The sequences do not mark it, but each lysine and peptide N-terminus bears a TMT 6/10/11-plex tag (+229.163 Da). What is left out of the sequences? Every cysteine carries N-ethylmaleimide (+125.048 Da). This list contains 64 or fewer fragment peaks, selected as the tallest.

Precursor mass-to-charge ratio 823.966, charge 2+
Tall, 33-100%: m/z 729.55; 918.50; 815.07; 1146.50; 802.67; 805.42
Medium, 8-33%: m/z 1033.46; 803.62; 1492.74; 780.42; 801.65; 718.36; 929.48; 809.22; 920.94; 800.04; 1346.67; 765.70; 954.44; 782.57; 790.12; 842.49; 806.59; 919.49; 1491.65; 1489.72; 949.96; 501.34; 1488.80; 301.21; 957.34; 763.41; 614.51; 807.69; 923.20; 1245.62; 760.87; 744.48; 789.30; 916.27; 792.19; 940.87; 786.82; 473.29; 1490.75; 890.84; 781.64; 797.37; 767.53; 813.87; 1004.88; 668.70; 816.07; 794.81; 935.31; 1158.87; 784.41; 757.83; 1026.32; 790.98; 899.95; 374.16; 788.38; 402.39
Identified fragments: 718.36: y3, 805.42: y4, 918.50: y5, 1033.46: y6, 1146.50: y7, 1245.62: y8, 1346.67: y9, 301.21: b1, 501.34: b3, 729.55: b5, 842.49: b6, 929.48: b7, 788.38: y4-NH3, 374.16: a2, 473.29: a3 or y2-NH3, 614.51: b4 or y8-H2O(2+), 815.07: precursor-H2O(2+), 806.59: y4 M+1, 919.49: y5 M+1
Candidates:
  ATVLDLSCNK (0.99)
Share of listed intensity explained: 47%
Cleavages seen: 7 of 9
Source protein: Leucine-rich repeat-containing protein 59 (Lrrc59, Q922Q8)
Residues: 41-50
Organism: Mus musculus

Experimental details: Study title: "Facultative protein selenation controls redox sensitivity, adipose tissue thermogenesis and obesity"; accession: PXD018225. Taxonomy: Mus musculus. Protein digestion was performed with trypsin. Fragmentation was carried out by CID, with LTQ Orbitrap Velos as the instrument. MS2 resolution: low (0.5 m/z tolerance).